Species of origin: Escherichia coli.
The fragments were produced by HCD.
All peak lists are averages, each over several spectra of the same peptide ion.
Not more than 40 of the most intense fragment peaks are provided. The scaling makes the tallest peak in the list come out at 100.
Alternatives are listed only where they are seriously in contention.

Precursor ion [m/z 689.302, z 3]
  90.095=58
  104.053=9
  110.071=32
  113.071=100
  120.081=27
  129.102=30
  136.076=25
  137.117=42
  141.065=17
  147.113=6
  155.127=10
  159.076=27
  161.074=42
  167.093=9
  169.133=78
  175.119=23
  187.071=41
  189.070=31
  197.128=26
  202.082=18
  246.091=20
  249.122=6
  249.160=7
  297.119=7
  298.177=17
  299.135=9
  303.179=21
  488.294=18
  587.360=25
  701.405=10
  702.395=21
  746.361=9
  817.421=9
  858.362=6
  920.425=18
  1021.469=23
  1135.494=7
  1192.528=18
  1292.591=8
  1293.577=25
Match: GMGESN[+0.9840]PVTGNTC[+57.0215]DN[+0.9840]VKQR
Match probability: 98%
Also possible: n/a
Modifications: deamidation on N6, carbamidomethylation on C13 and deamidation on N15 | Calculated mass: 2064.8841 Da | Matched intensity: 27% | Backbone bonds with an ion: 9 of 18 | From protein: Outer membrane protein A (ompA, P0A910) | Residues: 299-317 | Organism: Escherichia coli | Order not fixed by the main ion series: G1-M2, E4-V8, C13-K17
Assignments:
  90.095=58 [?]
  104.053=9 [Imm-M]
  110.071=32 [?]
  113.071=100 [?]
  120.081=27 [?]
  129.102=30 [?]
  136.076=25 [?]
  137.117=42 [?]
  141.065=17 [?]
  147.113=6 [?]
  155.127=10 [?]
  159.076=27 [?]
  161.074=42 [a2]
  167.093=9 [?]
  169.133=78 [?]
  175.119=23 [y1]
  187.071=41 [?]
  189.070=31 [b2]
  197.128=26 [?]
  202.082=18 [?]
  246.091=20 [b3]
  249.122=6 [?]
  249.160=7 [?]
  297.119=7 [?]
  298.177=17 [internal-PVT]
  299.135=9 [?]
  303.179=21 [y2]
  488.294=18 [?]
  587.360=25 [?]
  701.405=10 [?]
  702.395=21 [?]
  746.361=9 [?]
  817.421=9 [?]
  858.362=6 [?]
  920.425=18 [y7]
  1021.469=23 [y8]
  1135.494=7 [y9]
  1192.528=18 [y10]
  1292.591=8 [?]
  1293.577=25 [y11]